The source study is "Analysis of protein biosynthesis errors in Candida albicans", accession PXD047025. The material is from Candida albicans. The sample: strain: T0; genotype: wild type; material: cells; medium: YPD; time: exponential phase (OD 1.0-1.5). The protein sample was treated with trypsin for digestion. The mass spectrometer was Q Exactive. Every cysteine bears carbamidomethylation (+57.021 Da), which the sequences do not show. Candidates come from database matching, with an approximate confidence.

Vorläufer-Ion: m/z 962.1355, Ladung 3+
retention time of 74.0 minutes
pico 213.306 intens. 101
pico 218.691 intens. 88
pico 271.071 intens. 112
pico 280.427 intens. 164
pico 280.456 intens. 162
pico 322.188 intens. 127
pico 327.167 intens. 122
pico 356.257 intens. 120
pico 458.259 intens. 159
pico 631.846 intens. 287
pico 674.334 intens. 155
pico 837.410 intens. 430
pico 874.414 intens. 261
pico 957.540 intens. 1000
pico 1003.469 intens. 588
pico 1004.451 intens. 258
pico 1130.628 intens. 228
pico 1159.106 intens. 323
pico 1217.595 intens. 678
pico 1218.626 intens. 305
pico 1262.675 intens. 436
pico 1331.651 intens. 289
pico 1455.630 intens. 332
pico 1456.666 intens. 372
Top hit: VRTDTTYPAGFMDVITLEATNEHFR - 0.90
Chemical formula: C127H194N34O41S | Calculated mass: 2883.3861 Da | Error: -0.5 ppm | Explained intensity: 36% | Backbone bonds with an ion: 7 of 24 | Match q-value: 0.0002 | Observed mass: 2883.385 Da | Order taken from the database: V1-T6, P8-D13, V14-I15, T16-L17, A19-H23, F24-R25
Fragment ions: y10 at 1217.595 | y8 at 1003.469 | b7 at 837.410 | b13 at 1455.630 | y7 at 874.414 | b6 at 674.334 | y2 at 322.188